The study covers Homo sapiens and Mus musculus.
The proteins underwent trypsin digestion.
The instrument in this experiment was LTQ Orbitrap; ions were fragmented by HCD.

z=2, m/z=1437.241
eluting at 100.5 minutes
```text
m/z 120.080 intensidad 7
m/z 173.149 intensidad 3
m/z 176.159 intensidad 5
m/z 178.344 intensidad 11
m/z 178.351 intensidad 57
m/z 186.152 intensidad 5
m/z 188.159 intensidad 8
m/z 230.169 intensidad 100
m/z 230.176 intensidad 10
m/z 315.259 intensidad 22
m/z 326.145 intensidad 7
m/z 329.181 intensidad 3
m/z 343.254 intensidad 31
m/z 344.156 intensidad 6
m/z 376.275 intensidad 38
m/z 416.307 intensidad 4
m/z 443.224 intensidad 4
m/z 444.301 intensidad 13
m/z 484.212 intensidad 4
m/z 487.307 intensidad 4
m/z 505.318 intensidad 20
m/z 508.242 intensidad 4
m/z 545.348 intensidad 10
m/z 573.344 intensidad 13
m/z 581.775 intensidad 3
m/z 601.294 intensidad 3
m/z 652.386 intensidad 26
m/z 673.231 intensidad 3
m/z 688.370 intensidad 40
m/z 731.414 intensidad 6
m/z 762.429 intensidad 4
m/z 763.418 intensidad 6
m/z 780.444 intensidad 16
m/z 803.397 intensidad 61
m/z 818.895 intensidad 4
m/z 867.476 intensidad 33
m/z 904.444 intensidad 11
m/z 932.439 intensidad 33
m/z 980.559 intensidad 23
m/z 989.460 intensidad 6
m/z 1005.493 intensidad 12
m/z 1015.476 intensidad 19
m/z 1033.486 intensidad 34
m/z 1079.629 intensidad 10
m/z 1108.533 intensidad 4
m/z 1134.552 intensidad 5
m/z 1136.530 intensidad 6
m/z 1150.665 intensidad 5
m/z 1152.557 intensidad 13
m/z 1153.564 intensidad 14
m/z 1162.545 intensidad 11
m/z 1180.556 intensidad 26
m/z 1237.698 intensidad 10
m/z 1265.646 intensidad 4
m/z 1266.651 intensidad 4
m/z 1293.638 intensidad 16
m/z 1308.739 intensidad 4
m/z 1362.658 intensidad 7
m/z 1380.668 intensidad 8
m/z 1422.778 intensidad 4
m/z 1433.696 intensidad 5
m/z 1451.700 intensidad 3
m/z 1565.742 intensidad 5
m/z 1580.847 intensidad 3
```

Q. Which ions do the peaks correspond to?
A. 376.275 is y1 +K[+229.1629], 505.318 is y2 +E, 652.386 is y3 +F, 780.444 is y4 +Q, 867.476 is y5 +S, 980.559 is y6 +L, 1079.629 is y7 +V, 1150.665 is y8 +A, 1237.698 is y9 +S, 1308.739 is y10 +A, 1422.778 is y11 +N, 1580.847 is y13 +SA, 343.254 is b1 +[+229.1629]-L, 444.301 is b2 +T, 573.344 is b3 +E, 688.370 is b4 +D, 803.397 is b5 +D, 932.439 is b6 +E, 1033.486 is b7 +T, 1180.556 is b8 +F, 1293.638 is b9 +L, 1380.668 is b10 +S, 1451.700 is b11 +A, 1565.742 is b12 +N, 487.307 is y2-H2O, 762.429 is y4-H2O, 763.418 is y4-NH3, 1015.476 is b7-H2O, 1162.545 is b8-H2O, 1362.658 is b10-H2O, 1433.696 is b11-H2O, 315.259 is a1, 416.307 is a2, 545.348 is a3, 904.444 is a6, 1005.493 is a7, 1152.557 is a8, 1265.646 is a9, 329.181 is int. LSQ, 344.156 is int. SANA, 120.080 is immonium F, 230.169 is whole tag, 1153.564 is a8 isotope, 1266.651 is a9 isotope

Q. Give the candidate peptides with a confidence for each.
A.
#1 [+229.1629]-LTEDDETFLSANASAVLSQFEK[+229.1629] (0.99)

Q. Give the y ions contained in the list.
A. y1, y2, y3, y4, y5, y6, y7, y8, y9, y10, y11 and y13.

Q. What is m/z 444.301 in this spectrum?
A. That's b2 at m/z 444.301, in other words the first 2 residues (LT), charge 1+.